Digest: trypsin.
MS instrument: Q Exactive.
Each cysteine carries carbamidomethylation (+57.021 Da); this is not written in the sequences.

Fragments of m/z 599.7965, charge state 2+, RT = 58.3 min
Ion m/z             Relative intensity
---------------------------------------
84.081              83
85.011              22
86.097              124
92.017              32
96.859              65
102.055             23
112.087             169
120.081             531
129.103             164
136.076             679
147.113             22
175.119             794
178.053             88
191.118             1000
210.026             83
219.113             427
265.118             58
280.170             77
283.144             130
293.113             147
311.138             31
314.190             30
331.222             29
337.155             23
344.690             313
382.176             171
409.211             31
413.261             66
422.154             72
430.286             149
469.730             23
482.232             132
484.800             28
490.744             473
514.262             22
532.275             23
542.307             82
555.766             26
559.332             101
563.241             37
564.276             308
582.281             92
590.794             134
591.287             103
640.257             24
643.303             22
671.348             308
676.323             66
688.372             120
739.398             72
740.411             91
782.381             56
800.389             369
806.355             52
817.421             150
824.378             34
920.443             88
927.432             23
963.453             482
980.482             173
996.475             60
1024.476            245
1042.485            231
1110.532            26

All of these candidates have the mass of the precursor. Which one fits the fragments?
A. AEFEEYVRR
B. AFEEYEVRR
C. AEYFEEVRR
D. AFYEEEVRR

Final answer: D, AFYEEEVRR.

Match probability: 99%
Fragment ions: 102.055: imm(E); 112.087: imm(R-NH3); 120.081: imm(F); 136.076: imm(Y); 175.119: y1; 191.118: a2; 219.113: b2; 265.118: int YE-CO; 280.170: y4++; 283.144: int FY-CO; 293.113: int YE; 311.138: int FY; 314.190: y2-NH3; 331.222: y2; 344.690: y5++; 382.176: b3; 409.211: y6++; 413.261: y3-NH3; 422.154: int YEE; 430.286: y3; 482.232: y7-NH3++; 490.744: y7++; 514.262: int EEVR; 542.307: y4-NH3; 555.766: y8-NH3++; 559.332: y4; 564.276: y8++; 590.794: precursor-H2O++; 591.287: precursor-NH3++; 640.257: b5; 671.348: y5-NH3; 688.372: y5; 800.389: y6-NH3; 817.421: y6; 963.453: y7-NH3; 980.482: y7; 996.475: a8; 1024.476: b8; 1110.532: y8-NH3